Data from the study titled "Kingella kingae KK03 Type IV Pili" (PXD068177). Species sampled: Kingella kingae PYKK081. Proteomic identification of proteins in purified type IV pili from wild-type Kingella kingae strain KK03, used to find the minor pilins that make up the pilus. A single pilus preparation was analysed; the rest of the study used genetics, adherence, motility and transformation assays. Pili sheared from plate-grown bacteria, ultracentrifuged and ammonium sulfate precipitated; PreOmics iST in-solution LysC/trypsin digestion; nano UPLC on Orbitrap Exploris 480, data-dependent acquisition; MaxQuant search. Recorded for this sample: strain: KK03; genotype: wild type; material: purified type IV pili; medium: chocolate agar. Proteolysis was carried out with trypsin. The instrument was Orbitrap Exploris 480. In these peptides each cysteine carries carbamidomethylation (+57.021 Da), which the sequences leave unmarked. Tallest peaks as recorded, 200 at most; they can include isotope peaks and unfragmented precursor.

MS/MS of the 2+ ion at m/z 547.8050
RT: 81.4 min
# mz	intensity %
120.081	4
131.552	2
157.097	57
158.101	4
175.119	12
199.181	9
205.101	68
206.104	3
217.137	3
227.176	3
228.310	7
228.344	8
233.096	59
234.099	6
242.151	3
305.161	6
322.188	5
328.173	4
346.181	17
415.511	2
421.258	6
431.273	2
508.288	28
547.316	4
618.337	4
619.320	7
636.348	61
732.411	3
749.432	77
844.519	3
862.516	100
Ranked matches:
#1 TMLLQSVFR, 0.99
PTMs: none | Cleavages seen: 7 of 8 | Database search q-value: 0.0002 | Order not fixed by the main ion series: T1-M2
Assigned peaks: y7 = 862.516, y6 = 749.432, a2 = 205.101, y5 = 636.348, b2 = 233.096, y4 = 508.288, b3 = 346.181, y1 = 175.119, int. LL-CO = 199.181, y5-NH3 = 619.320, b2 M+1 = 234.099, y2-NH3 = 305.161, y3 = 421.258, y2 = 322.188, b3-H2O = 328.173, imm. F = 120.081, y5-H2O = 618.337, int. LL = 227.176, a2 M+1 = 206.104, int. LQ = 242.151, y6-NH3 = 732.411